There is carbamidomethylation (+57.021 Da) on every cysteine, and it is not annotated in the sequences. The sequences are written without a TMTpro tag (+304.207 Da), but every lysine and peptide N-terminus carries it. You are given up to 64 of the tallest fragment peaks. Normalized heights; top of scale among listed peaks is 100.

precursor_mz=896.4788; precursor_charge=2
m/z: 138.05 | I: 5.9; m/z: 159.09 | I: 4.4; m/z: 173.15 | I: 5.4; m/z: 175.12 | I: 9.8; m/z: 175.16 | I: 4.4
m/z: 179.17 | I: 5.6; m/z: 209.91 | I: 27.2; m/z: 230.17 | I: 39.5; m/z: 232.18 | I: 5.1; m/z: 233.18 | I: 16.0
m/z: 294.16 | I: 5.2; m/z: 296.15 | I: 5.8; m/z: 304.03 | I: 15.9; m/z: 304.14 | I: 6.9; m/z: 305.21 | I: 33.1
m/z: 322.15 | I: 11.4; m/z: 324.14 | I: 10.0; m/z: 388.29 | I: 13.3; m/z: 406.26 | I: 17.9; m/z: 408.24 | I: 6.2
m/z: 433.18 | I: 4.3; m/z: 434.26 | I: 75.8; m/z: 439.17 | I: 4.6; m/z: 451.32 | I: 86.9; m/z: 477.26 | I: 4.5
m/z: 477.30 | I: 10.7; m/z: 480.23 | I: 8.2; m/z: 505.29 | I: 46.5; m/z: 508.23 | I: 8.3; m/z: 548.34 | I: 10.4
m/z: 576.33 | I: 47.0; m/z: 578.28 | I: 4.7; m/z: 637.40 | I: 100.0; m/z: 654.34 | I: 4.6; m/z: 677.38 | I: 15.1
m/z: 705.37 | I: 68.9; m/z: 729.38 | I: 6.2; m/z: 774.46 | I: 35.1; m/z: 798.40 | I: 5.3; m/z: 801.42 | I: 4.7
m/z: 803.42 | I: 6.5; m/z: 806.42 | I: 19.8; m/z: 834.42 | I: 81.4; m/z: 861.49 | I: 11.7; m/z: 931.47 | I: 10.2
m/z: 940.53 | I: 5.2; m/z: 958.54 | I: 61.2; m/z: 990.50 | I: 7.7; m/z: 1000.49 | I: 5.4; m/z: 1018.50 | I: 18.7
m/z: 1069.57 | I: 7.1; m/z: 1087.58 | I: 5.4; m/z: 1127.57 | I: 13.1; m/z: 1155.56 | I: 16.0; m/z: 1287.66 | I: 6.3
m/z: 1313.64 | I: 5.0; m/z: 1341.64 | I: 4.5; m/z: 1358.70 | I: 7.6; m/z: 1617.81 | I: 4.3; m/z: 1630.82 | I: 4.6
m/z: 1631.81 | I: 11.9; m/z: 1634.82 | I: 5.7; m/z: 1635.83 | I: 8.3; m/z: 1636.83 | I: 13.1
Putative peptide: EAAEEPSHWK (high, 99%)
Mods: only the fixed ones
Formula: C68[13C]14H124N16[15N]4O24
Monoisotopic mass: 1790.9448 Da
Bonds covered: 9 of 9
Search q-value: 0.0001
Precursor neutral mass: 1790.943 Da
Residues the ladder does not order: none
Marked peaks:
mz,ion
451.32,y1
637.40,y2
774.46,y3
861.49,y4
958.54,y5
1087.58,y6
1287.66,y8
1358.70,y9
434.26,b1
505.29,b2
576.33,b3
705.37,b4
834.42,b5
931.47,b6
1018.50,b7
1155.56,b8
578.28,b8++
1341.64,b9
940.53,y5-H2O
1069.57,y6-H2O
1000.49,b7-H2O
406.26,a1
477.30,a2
548.34,a3
677.38,a4
806.42,a5
990.50,a7
1127.57,a8
1313.64,a9
296.15,int. HW-CO
304.14,int. PSH-H2O
322.15,int. PSH
324.14,int. HW
508.23,int. PSHW
159.09,immonium W
305.21,intact tag

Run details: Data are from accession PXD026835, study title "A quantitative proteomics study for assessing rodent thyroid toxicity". This one is from Rattus norvegicus. Sample details: strain: Wistar (RjHan:WI), male; material: liver; fraction: 2. The sample was digested using trypsin. Which instrument and fragmentation? Q Exactive HF and HCD.